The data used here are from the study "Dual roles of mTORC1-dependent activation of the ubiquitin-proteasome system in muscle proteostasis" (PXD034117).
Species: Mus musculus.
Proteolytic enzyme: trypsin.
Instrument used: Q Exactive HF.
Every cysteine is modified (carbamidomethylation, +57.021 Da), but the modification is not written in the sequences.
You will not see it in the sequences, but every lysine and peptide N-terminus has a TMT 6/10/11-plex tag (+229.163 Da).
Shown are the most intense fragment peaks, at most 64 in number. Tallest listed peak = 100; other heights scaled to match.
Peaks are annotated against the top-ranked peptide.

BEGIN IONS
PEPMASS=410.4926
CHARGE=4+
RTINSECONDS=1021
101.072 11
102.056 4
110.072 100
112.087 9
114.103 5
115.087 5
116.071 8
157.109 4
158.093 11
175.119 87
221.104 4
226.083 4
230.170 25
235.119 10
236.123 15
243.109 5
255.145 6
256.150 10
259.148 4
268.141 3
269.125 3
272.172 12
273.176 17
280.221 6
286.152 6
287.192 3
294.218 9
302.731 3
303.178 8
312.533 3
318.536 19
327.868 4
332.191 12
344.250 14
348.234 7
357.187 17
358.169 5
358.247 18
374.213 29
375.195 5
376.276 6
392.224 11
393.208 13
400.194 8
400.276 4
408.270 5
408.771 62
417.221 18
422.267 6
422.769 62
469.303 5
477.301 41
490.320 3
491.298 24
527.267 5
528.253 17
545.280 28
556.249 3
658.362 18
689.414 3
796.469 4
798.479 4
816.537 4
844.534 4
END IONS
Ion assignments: y1 +R at 175.119, y2 +Q at 303.178, y3 +N at 417.221, y4 +Q at 545.280, y5 +L at 658.362, b1++ +K at 294.218, b2++ +Q at 358.247, b3 +E at 844.534, b3++ at 422.769, b4++ +H at 491.298, b4+++ at 327.868, y1-H2O at 157.109, y1-NH3 at 158.093, y2-NH3 at 286.152, y3-NH3 at 400.194, y4-H2O at 527.267, y4-NH3 at 528.253, a3 at 816.537, internal QN at 243.109, immonium Q at 101.072, immonium E at 102.056, immonium H at 110.072, immonium R-NH3 at 112.087, tag ion at 230.170
Matches: {"KQEHLQNQR": 0.99}
Elemental formula: C64[13C]8H121N21[15N]2O20; Calculated monoisotopic mass: 1637.9367 Da; Intensity explained: 55%; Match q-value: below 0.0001; From protein: Xin actin-binding repeat-containing protein 2 (Xirp2, Q4U4S6); Protein positions: 2580-2588